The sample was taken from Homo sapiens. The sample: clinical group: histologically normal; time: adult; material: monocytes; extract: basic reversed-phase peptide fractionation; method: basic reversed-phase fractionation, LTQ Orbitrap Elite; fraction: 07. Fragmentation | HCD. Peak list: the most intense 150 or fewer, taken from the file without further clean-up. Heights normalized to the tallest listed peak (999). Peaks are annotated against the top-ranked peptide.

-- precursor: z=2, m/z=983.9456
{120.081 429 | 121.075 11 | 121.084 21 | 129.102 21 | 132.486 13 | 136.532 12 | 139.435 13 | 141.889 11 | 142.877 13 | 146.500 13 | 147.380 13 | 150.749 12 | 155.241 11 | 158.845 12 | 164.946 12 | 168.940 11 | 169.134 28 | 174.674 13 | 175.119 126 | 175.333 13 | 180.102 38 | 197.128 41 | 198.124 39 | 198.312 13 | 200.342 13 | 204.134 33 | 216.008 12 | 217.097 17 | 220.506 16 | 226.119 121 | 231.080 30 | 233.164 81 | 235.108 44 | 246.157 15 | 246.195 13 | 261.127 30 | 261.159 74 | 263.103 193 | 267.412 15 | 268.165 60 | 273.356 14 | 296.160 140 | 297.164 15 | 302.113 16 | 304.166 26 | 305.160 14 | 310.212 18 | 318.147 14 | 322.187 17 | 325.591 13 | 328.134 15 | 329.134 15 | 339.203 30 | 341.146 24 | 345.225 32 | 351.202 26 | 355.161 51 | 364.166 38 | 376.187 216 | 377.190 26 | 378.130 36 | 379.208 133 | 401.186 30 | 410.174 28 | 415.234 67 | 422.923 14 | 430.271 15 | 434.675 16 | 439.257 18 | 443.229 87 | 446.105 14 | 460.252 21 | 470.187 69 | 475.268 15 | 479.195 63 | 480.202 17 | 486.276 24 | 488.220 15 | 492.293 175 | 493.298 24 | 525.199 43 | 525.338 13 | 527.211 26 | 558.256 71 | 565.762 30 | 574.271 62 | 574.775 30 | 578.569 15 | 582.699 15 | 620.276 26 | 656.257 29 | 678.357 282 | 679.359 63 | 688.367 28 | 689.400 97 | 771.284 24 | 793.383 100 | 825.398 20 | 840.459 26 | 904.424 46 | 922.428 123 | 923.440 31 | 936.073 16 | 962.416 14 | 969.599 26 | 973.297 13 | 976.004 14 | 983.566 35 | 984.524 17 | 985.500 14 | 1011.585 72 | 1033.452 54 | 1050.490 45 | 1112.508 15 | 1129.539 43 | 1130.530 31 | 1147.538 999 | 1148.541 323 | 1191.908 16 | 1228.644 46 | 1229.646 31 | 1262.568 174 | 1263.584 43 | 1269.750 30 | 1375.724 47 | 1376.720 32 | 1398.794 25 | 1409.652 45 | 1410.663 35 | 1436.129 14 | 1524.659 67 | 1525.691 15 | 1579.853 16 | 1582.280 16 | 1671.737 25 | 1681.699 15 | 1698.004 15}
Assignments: imm F 120.08, imm F isotope 121.08, y1 175.12, int. PQ-CO 198.12, int. PQ 226.12, int. LF-CO 233.16, int. FD-CO 235.11, int. LF 261.16, int. FD 263.10, a3 268.17, b3 296.16, b3 isotope 297.16, y2-NH3 305.16, y2 322.19, int. DPQ 341.15, int. PQE 355.16, int. LFD 376.19, int. LFD isotope 377.19, int. DFD 378.13, y3 379.21, int. FDF 410.17, a4 415.23, b4 443.23, int. DPQE 470.19, y4-NH3 475.27, y4 492.29, y4 isotope 493.30, int. FDFD 525.20, int. PQEDG 527.21, b5 558.26, y10-NH3 2+ 565.76, y10 2+ 574.27, y10 2+ isotope 574.78, int. PQEDGE 656.26, y6 678.36, y6 isotope 679.36, y7 793.38, y8-H2O 904.42, y8 922.43, y8 isotope 923.44, y9-NH3 1033.45, y9 1050.49, y10 1147.54, y10 isotope 1148.54, y11 1262.57, y13 1524.66, y14 1671.74
Candidate sequences:
1. [-17.0265]-QALFDFDPQEDGELGFR (prob. 0.99)
Mods: cyclisation to pyroglutamate on the N-terminus | Calculated monoisotopic mass: 1965.8745 Da | Precursor mass error: +1.1 ppm | Explained intensity: 71% | Protein: Growth factor receptor-bound protein 2 (GRB2, P62993) | Residues: 162-178